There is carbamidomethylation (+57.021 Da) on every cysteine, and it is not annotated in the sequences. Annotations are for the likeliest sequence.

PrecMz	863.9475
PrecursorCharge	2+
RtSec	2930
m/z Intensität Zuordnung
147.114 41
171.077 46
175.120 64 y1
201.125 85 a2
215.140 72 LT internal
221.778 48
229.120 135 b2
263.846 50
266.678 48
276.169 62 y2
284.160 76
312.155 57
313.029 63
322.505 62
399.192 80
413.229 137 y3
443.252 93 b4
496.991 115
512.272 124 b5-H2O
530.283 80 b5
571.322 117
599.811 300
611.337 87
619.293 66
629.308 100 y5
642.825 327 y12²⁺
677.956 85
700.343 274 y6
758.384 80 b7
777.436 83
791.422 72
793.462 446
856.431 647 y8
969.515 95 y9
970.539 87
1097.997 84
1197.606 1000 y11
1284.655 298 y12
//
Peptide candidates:
* LDLTSPMLGVASEHTR (99%)
Modified residues: none; Calculated mass: 1725.8720 Da; Precursor mass error: +4.9 ppm; Intensity explained: 63%

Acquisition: Sample organism: Homo sapiens. Fragmented using HCD.